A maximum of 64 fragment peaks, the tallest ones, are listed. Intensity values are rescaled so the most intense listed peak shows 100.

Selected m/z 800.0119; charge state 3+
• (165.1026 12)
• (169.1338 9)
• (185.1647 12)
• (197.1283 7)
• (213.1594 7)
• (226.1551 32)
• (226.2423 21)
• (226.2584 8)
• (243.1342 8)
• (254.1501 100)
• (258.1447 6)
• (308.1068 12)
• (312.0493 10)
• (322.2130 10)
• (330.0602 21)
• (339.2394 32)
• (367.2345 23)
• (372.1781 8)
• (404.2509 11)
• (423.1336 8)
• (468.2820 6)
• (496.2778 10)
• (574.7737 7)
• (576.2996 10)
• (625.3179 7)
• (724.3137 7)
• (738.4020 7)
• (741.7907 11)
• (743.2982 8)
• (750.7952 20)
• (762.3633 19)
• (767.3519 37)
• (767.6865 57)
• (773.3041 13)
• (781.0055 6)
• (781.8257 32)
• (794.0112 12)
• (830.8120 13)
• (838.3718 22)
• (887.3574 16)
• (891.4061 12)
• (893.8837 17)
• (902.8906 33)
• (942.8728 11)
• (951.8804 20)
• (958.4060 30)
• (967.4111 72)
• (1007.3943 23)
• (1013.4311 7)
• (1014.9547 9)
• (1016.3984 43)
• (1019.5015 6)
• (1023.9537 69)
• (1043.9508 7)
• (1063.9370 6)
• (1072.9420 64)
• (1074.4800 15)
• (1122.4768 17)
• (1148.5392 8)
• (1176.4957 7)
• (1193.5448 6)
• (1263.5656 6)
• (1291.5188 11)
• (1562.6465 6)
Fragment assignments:
169.1338	PV-28 internal
185.1647	VI-28 internal
197.1283	PV internal
213.1594	VI internal
226.1551	a_3
243.1342	IE internal
254.1501	b_3
258.1447	y_2-18
339.2394	a_4
367.2345	b_4
372.1781	IEE internal
404.2509	y_3
468.2820	a_5
496.2778	b_5
574.7737	y_10^2+
576.2996	y_5
625.3179	b_6
724.3137	y_13-98^2+
738.4020	b_7
762.3633	y_7
767.3519	precursor-98^3+
767.6865	precursor-98^3+ M+1
773.3041	y_13^2+
781.0055	y_20^3+
781.8257	y_14-98^2+
794.0112	precursor-18^3+
830.8120	y_14^2+
838.3718	y_15-98^2+
887.3574	y_15^2+
891.4061	y_8
902.8906	y_16-98^2+
942.8728	y_16-18^2+
951.8804	y_16^2+
967.4111	y_17-98^2+
1007.3943	y_17-18^2+
1016.3984	y_17^2+
1019.5015	y_9
1023.9537	y_18-98^2+
1063.9370	y_18-18^2+
1072.9420	y_18^2+
1122.4768	y_19^2+
1148.5392	y_10
1263.5656	y_11
1562.6465	y_14-98
Ranked matches:
* GPVIEEIDS[Phospho]DDEKEGEGDKEK (prob. 0.99)
Formula: C95H153N24O46P
Precursor mass error: +1.3 ppm
Share of listed intensity explained: 79%
Bond coverage: 15 of 20
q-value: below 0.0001
Order taken from the database: S9-D10, G15-E16, G17-D18, K19-K21

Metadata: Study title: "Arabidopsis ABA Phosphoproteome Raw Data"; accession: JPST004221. In terms of species, the sample is from Arabidopsis thaliana. Sample details: strain: Col-0; genotype: wild type; material: shoot; treatment: abscisic acid (ABA); dose: 50 µM; time: 90 min; extract: phosphopeptide enrichment (HAMMOC). The protease here was trypsin. Spectra were acquired by HCD fragmentation; the instrument was Q Exactive.